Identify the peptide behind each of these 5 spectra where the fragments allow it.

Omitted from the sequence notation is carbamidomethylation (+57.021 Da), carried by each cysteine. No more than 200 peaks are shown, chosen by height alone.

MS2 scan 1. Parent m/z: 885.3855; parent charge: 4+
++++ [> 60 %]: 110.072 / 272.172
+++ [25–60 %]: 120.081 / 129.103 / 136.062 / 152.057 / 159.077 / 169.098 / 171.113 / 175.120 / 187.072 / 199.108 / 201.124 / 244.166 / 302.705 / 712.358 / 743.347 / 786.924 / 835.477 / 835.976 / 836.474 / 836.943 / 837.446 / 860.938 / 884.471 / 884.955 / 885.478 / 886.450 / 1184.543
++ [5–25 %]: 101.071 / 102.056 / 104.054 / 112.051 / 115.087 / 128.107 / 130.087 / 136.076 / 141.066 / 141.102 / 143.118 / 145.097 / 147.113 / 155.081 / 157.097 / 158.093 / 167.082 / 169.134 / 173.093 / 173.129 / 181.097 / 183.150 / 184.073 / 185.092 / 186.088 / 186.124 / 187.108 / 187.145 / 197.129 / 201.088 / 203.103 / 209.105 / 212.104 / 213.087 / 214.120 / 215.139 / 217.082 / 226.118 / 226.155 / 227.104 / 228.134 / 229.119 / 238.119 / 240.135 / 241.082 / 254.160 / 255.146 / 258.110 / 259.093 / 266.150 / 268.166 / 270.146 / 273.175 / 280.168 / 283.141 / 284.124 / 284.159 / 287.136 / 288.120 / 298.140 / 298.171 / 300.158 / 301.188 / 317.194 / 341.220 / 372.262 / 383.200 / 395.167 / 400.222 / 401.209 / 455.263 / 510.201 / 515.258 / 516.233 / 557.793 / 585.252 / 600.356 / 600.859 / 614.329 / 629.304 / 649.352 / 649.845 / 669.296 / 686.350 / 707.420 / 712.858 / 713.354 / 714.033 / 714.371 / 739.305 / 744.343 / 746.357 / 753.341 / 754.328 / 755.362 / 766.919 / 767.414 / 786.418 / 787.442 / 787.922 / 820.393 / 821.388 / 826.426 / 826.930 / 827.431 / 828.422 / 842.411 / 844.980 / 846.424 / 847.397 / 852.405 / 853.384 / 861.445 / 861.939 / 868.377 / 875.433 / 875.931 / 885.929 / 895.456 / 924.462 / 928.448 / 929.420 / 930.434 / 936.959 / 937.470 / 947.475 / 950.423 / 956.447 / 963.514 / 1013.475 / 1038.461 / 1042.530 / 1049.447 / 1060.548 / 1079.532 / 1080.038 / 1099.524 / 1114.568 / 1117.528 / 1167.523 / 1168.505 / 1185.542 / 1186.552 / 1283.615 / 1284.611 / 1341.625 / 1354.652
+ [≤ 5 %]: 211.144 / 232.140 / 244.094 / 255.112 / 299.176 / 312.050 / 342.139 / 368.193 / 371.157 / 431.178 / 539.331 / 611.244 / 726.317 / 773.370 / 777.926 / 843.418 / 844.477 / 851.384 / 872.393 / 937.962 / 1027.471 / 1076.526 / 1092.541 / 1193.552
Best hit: ADITDQHEQTS[Phospho]PTELDDAHAVGNGNVNNNEPR
Certainty: 70%
Competing matches: ADITDQHEQT[Phospho]SPTELDDAHAVGNGNVNNNEPR (prob. 10%); ADITDQHEQTSPT[Phospho]ELDDAHAVGNGNVNNNEPR (prob. 10%)
Fragment ions (top candidate): 175.120 (y(1)) | 272.172 (y(2)) | 515.258 (y(4)) | 629.304 (y(5)) | 743.347 (y(6)) | 842.411 (y(7)) | 956.447 (y(8)) | 1013.475 (y(9)) | 1184.543 (y(11)) | 1283.615 (y(12)) | 1354.652 (y(13)) | 746.357 (y(14)++) | 187.072 (b(2)) | 300.158 (b(3)) | 401.209 (b(4)) | 516.233 (b(5)) | 1038.461 (b(9)) | 158.093 (y(1)-NH3) | 254.160 (y(2)-H2O) | 255.146 (y(2)-NH3) | 726.317 (y(6)-NH3) | 1167.523 (y(11)-NH3) | 773.370 (y(15)-NH3++) | 383.200 (b(4)-H2O) | 159.077 (a(2)) | 228.134 (internal AVG) | 395.167 (internal QHE) | 101.071 (Q immonium) | 102.056 (E immonium) | 110.072 (H immonium) | 273.175 (y(2) isotope) | 843.418 (y(7) isotope) | 1185.542 (y(11) isotope) | 1186.552 (y(11) 2nd isotope) | 1284.611 (y(12) isotope)

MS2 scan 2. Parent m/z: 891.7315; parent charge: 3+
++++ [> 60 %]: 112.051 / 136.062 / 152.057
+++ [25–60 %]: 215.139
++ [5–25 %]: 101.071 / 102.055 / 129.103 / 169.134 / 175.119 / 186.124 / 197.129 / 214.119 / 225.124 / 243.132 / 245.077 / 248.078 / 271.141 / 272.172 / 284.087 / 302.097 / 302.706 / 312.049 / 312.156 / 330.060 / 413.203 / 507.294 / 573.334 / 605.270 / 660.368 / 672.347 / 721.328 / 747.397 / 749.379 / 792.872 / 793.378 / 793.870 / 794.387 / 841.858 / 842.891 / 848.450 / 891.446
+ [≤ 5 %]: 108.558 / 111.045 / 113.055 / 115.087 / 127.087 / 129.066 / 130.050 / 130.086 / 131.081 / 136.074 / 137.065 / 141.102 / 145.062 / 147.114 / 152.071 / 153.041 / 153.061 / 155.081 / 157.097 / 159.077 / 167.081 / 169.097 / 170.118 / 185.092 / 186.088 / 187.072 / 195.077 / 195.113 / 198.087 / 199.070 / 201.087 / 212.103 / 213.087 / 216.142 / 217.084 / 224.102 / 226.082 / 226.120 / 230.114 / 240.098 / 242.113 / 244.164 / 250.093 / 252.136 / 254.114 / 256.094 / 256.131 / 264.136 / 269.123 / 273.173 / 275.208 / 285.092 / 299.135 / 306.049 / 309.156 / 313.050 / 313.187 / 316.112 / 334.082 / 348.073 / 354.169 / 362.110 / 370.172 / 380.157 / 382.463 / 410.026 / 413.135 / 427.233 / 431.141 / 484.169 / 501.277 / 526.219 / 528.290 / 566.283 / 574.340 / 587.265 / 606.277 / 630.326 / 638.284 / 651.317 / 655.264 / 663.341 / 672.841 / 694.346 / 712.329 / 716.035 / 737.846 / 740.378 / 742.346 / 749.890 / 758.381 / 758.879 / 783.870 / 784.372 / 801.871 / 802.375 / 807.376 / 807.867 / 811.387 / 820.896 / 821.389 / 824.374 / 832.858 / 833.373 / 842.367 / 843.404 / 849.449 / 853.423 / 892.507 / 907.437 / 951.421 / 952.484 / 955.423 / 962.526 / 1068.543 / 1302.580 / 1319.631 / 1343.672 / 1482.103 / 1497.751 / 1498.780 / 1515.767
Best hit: ELEGDEAGTGTPVDTSS[Phospho]VTSSPSNKK
Certainty: 30%
Competing matches: ELEGDEAGTGTPVDTS[Phospho]SVTSSPSNKK (prob. 30%); ELEGDEAGTGTPVDT[Phospho]SSVTSSPSNKK (prob. 25%)
Fragment ions (top candidate): 147.114 (y(1)) | 275.208 (y(2)) | 573.334 (y(5)) | 660.368 (y(6)) | 747.397 (y(7)) | 848.450 (y(8)) | 1302.580 (y(12)) | 807.376 (y(15)++) | 243.132 (b(2)) | 129.103 (y(1)-H2O) | 130.086 (y(1)-NH3) | 1319.631 (y(13)-H3PO4) | 1515.767 (y(15)-H3PO4) | 758.381 (y(15)-H3PO4++) | 225.124 (b(2)-H2O) | 354.169 (b(3)-H2O) | 526.219 (b(5)-H2O) | 655.264 (b(6)-H2O) | 102.055 (a(1)) | 215.139 (a(2)) | 216.142 (a(2) isotope) | 574.340 (y(5) isotope) | 758.879 (y(15)-H3PO4++ isotope) | 849.449 (y(8) isotope)

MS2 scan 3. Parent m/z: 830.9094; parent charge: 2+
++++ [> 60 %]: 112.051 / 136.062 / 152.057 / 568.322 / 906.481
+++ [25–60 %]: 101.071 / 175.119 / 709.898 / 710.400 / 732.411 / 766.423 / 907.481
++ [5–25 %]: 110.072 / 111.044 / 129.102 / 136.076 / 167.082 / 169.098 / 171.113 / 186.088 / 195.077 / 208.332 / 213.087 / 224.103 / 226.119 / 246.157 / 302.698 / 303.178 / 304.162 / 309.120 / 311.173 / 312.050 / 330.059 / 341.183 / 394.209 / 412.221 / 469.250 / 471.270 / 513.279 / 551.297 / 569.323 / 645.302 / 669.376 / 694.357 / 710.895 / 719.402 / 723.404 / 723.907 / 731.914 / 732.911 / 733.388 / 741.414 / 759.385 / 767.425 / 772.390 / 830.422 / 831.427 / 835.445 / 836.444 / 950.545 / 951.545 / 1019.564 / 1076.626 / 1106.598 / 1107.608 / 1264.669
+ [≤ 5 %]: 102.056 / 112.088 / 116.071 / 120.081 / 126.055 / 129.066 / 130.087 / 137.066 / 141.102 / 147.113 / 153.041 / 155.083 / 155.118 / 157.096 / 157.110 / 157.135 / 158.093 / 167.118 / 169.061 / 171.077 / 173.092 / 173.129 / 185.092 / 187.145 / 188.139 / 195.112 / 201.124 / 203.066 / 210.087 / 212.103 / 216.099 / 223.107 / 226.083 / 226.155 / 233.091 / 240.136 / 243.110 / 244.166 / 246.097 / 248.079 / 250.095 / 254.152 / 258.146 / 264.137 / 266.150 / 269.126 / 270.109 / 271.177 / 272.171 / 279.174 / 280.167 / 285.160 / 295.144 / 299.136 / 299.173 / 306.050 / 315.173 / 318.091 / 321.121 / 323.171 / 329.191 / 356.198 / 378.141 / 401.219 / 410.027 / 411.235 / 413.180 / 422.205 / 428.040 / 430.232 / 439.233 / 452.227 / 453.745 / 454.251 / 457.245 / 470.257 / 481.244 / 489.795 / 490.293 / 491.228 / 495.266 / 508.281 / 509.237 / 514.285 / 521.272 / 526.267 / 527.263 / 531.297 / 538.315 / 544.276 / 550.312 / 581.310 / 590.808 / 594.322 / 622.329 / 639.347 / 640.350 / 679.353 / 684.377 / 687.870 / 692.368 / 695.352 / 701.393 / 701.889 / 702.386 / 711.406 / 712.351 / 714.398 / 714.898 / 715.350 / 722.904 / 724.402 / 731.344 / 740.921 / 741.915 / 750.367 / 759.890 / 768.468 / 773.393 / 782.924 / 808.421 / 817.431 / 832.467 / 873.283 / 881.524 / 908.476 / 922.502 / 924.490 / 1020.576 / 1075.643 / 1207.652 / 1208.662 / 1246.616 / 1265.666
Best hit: LGQGTSIAS[Phospho]PTPPAQR
Certainty: 99%
Modified residues: phosphorylation on S9 | Precursor error: +3.7 ppm | Explained intensity: 30% | Order not shown by the fragments: L1-G2, I7-S9, P13-A14
Fragment ions: 175.119 (y(1)) | 303.178 (y(2)) | 471.270 (y(4)) | 568.322 (y(5)) | 669.376 (y(6)) | 766.423 (y(7)) | 171.113 (b(2)) | 299.173 (b(3)) | 356.198 (b(4)) | 457.245 (b(5)) | 544.276 (b(6)) | 157.110 (y(1)-H2O) | 158.093 (y(1)-NH3) | 551.297 (y(5)-NH3) | 835.445 (y(8)-H3PO4) | 906.481 (y(9)-H3PO4) | 453.745 (y(9)-H3PO4++) | 1019.564 (y(10)-H3PO4) | 1106.598 (y(11)-H3PO4) | 1207.652 (y(12)-H3PO4) | 1264.669 (y(13)-H3PO4) | 439.233 (b(5)-H2O) | 526.267 (b(6)-H2O) | 639.347 (b(7)-H2O) | 271.177 (a(3)) | 243.110 (internal GQG) | 266.150 (internal PPA) | 394.209 (internal PPAQ) | 101.071 (Q immonium) | 112.088 (R-NH3 immonium) | 454.251 (y(9)-H3PO4++ isotope) | 569.323 (y(5) isotope) | 640.350 (b(7)-H2O isotope) | 767.425 (y(7) isotope) | 836.444 (y(8)-H3PO4 isotope) | 907.481 (y(9)-H3PO4 isotope) | 1020.576 (y(10)-H3PO4 isotope) | 1107.608 (y(11)-H3PO4 isotope) | 1208.662 (y(12)-H3PO4 isotope) | 1265.666 (y(13)-H3PO4 isotope)

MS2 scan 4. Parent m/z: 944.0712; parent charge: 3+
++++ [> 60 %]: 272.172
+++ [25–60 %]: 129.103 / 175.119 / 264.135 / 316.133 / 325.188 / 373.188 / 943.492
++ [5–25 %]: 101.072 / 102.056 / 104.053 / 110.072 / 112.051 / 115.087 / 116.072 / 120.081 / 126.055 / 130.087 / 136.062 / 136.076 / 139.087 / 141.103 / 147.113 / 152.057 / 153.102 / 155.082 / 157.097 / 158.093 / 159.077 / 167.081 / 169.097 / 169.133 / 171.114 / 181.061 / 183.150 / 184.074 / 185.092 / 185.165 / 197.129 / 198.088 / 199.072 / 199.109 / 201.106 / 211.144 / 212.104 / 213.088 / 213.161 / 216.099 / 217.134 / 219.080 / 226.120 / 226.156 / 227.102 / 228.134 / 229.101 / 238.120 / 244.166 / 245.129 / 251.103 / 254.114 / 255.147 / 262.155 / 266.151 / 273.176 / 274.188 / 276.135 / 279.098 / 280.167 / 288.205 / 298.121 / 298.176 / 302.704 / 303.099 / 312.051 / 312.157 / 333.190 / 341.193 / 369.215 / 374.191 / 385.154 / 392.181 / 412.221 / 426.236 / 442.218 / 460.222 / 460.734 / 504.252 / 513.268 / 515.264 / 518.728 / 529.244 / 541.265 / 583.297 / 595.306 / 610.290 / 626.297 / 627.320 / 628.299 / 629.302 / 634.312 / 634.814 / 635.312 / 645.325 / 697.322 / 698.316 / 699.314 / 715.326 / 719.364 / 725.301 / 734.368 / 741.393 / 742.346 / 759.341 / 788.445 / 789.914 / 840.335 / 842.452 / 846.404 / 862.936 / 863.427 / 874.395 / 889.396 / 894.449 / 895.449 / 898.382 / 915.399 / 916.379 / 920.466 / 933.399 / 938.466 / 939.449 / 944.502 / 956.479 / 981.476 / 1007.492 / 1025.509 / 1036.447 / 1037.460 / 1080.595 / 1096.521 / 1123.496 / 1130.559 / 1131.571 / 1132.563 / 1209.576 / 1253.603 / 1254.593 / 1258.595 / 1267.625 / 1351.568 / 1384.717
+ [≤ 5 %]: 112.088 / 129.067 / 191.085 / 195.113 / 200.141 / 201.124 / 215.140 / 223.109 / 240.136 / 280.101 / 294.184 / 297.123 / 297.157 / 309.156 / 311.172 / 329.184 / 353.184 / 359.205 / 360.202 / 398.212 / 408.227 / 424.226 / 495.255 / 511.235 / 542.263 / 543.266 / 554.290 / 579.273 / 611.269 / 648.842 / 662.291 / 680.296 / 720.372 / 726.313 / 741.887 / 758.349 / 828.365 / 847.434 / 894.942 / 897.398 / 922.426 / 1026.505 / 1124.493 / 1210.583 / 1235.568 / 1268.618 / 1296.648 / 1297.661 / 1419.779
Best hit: MSPLNTDSSPFQSSPMSPVDNATS[Phospho]PR
Certainty: 90%
Modified residues: phosphorylation on S24 | Precursor error: -2.4 ppm | Explained intensity: 31% | Order not shown by the fragments: M1-S2, L4-D7, P10-S14, P15-S17, P18-D20, N21-S24
Fragment ions: 175.119 (y(1)) | 272.172 (y(2)) | 725.301 (y(6)) | 1036.447 (y(9)) | 518.728 (y(9)++) | 1351.568 (y(12)) | 219.080 (b(2)) | 316.133 (b(3)) | 759.341 (b(7)) | 933.399 (b(9)) | 158.093 (y(1)-NH3) | 255.147 (y(2)-NH3) | 341.193 (y(3)-H3PO4) | 297.123 (y(5)-H2O++) | 627.320 (y(6)-H3PO4) | 742.346 (y(7)-H3PO4) | 938.466 (y(9)-H3PO4) | 1025.509 (y(10)-H3PO4) | 1253.603 (y(12)-H3PO4) | 298.121 (b(3)-H2O) | 626.297 (b(6)-H2O) | 916.379 (b(9)-NH3) | 191.085 (a(2)) | 280.167 (internal SPL-H2O) | 298.176 (internal SPL) | 311.172 (internal LNT-H2O) | 312.157 (internal PVD) | 325.188 (internal PLN) | 329.184 (internal LNT) | 373.188 (internal PFQ) | 412.221 (internal SPLN) | 426.236 (internal PLNT) | 460.222 (internal SPFQ) | 541.265 (internal PLNTD) | 628.299 (internal PLNTDS) | 101.072 (Q immonium) | 104.053 (M immonium) | 112.088 (R-NH3 immonium) | 120.081 (F immonium) | 273.176 (y(2) isotope) | 374.191 (internal PFQ isotope) | 629.302 (internal PLNTDS isotope) | 1026.505 (y(10)-H3PO4 isotope)

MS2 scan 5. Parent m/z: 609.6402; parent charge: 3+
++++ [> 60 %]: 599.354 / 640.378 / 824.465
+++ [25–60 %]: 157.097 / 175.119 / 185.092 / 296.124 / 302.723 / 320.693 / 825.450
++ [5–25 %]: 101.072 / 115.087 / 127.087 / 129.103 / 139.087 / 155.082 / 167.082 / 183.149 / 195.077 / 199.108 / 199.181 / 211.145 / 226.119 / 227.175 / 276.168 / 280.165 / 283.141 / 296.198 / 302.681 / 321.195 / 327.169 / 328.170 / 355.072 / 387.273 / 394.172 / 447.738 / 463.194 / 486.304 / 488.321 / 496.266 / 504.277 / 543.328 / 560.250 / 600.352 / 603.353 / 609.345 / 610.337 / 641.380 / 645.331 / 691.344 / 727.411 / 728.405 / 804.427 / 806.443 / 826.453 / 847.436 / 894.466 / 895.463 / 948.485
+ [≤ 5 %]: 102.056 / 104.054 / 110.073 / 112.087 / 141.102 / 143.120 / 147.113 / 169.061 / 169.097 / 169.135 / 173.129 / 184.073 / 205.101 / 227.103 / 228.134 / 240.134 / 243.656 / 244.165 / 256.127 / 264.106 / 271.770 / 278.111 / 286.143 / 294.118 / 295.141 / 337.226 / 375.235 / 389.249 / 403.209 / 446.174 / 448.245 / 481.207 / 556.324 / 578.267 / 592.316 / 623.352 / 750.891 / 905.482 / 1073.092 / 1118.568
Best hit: EGPQSPLLT[Phospho]PSPGPLTR
Certainty: 55%
Competing matches: EGPQS[Phospho]PLLTPSPGPLTR (prob. 40%)
Fragment ions (top candidate): 175.119 (y(1)) | 276.168 (y(2)) | 389.249 (y(3)) | 486.304 (y(4)) | 243.656 (y(4)++) | 543.328 (y(5)) | 640.378 (y(6)) | 320.693 (y(6)++) | 727.411 (y(7)) | 824.465 (y(8)) | 1118.568 (y(10)) | 623.352 (y(6)-NH3) | 169.061 (b(2)-H2O) | 394.172 (b(4)-H2O) | 481.207 (b(5)-H2O) | 691.344 (b(7)-H2O) | 804.427 (b(8)-H2O) | 905.482 (b(9)-H3PO4) | 102.056 (a(1)) | 256.127 (a(3)) | 283.141 (internal GPQ) | 101.072 (Q immonium) | 112.087 (R-NH3 immonium) | 321.195 (y(6)++ isotope) | 641.380 (y(6) isotope)

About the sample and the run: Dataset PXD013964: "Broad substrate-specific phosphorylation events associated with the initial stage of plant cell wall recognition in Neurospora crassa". Biological source: Neurospora crassa. The digestion used trypsin. The spectra were recorded on Q Exactive.